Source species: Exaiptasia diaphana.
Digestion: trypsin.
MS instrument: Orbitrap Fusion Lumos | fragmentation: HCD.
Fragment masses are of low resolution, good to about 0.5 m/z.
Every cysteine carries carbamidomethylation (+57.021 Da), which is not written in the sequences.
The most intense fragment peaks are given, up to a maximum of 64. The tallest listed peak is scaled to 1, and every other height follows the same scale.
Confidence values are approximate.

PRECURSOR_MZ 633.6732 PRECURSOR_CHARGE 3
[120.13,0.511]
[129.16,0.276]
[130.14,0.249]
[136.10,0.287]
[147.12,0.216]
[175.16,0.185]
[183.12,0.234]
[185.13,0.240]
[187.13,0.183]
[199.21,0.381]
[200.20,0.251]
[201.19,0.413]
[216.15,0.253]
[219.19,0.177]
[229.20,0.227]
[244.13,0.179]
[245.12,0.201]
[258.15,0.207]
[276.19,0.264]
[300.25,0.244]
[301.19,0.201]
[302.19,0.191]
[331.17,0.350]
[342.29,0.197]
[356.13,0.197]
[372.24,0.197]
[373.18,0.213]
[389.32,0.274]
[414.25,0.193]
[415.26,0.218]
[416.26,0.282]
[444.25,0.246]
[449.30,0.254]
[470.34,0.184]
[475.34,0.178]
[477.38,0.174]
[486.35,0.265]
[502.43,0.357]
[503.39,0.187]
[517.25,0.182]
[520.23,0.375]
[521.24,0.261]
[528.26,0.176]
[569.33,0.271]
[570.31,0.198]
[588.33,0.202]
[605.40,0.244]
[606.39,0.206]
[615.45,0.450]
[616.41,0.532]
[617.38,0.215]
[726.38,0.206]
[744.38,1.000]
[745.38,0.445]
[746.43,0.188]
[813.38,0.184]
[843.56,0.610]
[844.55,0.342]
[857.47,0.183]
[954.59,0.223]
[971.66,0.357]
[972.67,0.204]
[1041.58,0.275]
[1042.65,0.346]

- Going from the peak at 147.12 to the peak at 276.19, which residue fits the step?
  The interval measures 129.07 and matches glutamate (E), residue mass 129.04.

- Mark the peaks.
  129.16 is y1-18, 147.12 is y1, 216.15 is b2, 258.15 is y2-18, 276.19 is y2, 331.17 is b3, 372.24 is y3-17, 389.32 is y3, 416.26 is a4, 444.25 is b4, 486.35 is y8^2, 502.43 is y4, 569.33 is b11-18^2 or y10-18^2, 615.45 is y5, 726.38 is b7-18, 744.38 is b7, 745.38 is b7 isotope, 843.56 is y7, 844.55 is y7 isotope, 857.47 is b8, 954.59 is y8-17, 971.66 is y8, 972.67 is y8 isotope, 1042.65 is y9

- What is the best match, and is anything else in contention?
  SQDIGQDLAQVELLIEK, probability 99%

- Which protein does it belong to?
  Spectrin beta chain (A0A913X4F3), residues 1768 to 1784 (other genes whose proteins hold it: 1).